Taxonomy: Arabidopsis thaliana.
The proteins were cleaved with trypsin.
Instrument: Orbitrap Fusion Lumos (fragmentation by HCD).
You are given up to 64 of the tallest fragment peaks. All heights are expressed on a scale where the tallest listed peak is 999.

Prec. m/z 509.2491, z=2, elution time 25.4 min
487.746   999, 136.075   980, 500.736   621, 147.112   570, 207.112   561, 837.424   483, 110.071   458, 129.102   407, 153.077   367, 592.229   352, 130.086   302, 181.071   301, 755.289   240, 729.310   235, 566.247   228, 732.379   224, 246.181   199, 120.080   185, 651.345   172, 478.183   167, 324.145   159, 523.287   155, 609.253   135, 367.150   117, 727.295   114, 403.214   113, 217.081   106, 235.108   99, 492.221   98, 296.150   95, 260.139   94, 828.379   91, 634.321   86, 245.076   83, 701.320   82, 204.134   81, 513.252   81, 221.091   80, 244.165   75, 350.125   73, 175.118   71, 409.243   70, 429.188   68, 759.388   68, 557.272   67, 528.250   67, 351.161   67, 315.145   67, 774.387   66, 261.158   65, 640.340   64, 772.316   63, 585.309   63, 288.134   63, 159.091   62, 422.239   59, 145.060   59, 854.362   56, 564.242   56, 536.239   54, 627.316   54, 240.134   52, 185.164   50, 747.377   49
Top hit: [+43.0058]-HWQNYVK
How sure: 90%
Runners-up: none
Formula: C47H64N14O12; Monoisotopic mass: 1016.4828 Da; Error: +0.8 ppm; Neutral mass: 1016.484 Da; Stretches of unproven order: none
Assigned peaks: 147.112 = y1 | 246.181 = y2 | 409.243 = y3 | 523.287 = y4 | 651.345 = y5 | 837.424 = y6 | 181.071 = b1 | 367.150 = b2 | 609.253 = b4 | 772.316 = b5 | 129.102 = y1-H2O | 130.086 = y1-NH3 | 634.321 = y5-NH3 | 478.183 = b3-NH3 | 592.229 = b4-NH3 | 755.289 = b5-NH3 | 854.362 = b6-NH3 | 153.077 = a1 | 500.736 = parent-NH3 2+ | 315.145 = internal WQ | 429.188 = internal WQN | 110.071 = immonium H | 136.075 = immonium Y | 159.091 = immonium W